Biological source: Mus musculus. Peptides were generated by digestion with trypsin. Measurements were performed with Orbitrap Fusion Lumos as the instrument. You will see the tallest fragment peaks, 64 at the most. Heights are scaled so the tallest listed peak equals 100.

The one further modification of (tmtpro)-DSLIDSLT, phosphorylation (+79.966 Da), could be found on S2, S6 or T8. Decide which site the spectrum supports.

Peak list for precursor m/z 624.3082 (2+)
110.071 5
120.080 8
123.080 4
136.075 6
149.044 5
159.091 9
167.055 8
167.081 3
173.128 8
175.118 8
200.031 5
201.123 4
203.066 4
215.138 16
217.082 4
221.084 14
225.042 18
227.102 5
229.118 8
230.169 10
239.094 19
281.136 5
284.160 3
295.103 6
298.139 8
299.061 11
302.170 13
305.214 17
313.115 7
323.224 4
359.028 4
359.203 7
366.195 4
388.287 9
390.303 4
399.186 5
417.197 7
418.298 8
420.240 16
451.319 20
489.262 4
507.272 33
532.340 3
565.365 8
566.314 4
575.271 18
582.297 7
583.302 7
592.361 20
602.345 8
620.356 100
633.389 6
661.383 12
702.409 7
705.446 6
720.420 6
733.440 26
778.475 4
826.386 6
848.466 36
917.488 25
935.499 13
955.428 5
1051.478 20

The site turns out to be T8: (tmtpro)-DSLIDSLT(ph). A fit to y1 at 200.031, y2 at 313.115 and b6 at 935.499 is obtained with T8 and not with S6. The modification must be on T8, not on S2, to fit b2 at 507.272, b3 at 620.356 and b5 at 848.466.

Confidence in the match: firm, 99%
Marked peaks: 173.13 -> int. SL-CO, 200.03 -> y1, 201.12 -> int. SL, 203.07 -> int. DS, 215.14 -> y2-H3PO4, 229.12 -> int. ID, 295.10 -> y2-H2O, 302.17 -> y3-H3PO4, 305.21 -> intact tag, 313.12 -> y2, 417.20 -> y4-H3PO4, 420.24 -> b1, 489.26 -> b2-H2O, 507.27 -> b2, 592.36 -> a3, 602.35 -> b3-H2O, 620.36 -> b3, 705.45 -> a4, 733.44 -> b4, 848.47 -> b5, 917.49 -> b6-H2O, 935.50 -> b6